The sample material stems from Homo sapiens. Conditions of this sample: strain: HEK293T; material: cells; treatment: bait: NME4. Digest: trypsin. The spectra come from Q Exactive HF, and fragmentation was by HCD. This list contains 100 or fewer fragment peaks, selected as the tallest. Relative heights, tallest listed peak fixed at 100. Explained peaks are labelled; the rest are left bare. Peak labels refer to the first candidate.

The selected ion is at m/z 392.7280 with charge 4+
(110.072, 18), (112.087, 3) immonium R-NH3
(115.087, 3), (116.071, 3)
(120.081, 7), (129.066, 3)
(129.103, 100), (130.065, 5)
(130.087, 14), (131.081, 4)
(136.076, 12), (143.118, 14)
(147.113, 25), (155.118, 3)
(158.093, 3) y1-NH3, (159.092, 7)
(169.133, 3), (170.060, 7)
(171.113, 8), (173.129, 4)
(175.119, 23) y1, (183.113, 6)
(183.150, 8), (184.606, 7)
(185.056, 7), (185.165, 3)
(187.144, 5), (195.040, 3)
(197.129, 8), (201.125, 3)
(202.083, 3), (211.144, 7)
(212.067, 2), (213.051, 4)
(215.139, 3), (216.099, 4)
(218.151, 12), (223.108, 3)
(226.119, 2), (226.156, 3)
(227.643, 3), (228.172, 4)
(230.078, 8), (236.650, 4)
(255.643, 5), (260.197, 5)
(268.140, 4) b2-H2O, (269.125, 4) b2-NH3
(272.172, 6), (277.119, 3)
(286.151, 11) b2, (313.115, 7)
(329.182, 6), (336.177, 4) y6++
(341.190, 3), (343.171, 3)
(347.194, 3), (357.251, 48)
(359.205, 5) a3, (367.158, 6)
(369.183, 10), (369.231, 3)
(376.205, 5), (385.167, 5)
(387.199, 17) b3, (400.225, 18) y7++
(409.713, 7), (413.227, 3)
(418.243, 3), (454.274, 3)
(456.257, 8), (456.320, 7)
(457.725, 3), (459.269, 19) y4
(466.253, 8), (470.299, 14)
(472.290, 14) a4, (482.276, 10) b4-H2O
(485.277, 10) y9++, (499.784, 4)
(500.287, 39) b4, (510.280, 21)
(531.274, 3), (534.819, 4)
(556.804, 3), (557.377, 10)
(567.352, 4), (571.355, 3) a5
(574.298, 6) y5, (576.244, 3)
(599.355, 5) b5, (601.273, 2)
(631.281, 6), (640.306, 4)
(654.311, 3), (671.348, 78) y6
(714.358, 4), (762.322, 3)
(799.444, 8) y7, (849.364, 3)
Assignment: ERTLVAVKPDGVQR
How sure: confident
Alternative assignments: nothing close
PTMs: none
Formula: C67H118N22O21
Theoretical neutral mass: 1566.8842 Da
Precursor mass error: -0.8 ppm
Intensity explained: 32%
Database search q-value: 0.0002
Protein match: Nucleoside diphosphate kinase, mitochondrial (NME4, O00746)
Taxon: Homo sapiens
Likely co-fragmented peptide: KVELPVPTHR, charge 3, m/z 392.57; its peaks: b2 228.17, y3 413.23, b4 470.30, y4 510.28, b5 567.35